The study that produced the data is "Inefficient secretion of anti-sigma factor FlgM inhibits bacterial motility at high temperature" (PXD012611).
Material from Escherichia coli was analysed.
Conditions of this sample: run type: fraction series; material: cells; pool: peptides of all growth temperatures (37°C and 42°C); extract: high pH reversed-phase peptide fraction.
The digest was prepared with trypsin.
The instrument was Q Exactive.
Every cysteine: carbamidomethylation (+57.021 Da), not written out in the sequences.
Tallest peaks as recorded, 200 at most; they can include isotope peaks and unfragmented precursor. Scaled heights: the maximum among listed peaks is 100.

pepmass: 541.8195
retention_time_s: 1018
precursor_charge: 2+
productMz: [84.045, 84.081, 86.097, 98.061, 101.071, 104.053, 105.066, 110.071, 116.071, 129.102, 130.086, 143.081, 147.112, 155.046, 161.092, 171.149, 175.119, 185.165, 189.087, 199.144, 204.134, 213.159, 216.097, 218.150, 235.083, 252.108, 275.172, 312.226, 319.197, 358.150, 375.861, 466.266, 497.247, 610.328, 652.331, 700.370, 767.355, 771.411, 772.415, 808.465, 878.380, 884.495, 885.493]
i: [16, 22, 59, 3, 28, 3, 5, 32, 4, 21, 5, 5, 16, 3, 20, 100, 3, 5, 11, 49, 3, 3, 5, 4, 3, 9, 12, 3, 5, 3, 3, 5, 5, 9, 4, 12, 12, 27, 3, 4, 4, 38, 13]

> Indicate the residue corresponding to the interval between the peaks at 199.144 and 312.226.
It works out to 113.082, which fits leucine or isoleucine (L/I) (residue mass 113.084).

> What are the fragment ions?
84.081 (immonium K-NH3); 86.097 (immonium L/I); 129.102 (y1-H2O); 130.086 (y1-NH3); 147.112 (y1); 171.149 (a2); 185.165 (VI-CO internal); 199.144 (b2); 204.134 (y2); 213.159 (VI internal); 275.172 (y3); 312.226 (b3); 700.370 (y7); 771.411 (y8); 772.415 (y8+i); 808.465 (b8); 884.495 (y9); 885.493 (y9+i)

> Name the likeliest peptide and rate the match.
VVIAGRPN[+0.9840]AGK
Probability correct: 0.95

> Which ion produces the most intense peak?
For m/z 171.149, the assignment is a2: the first 2 residues (VV), charge 1+, minus CO.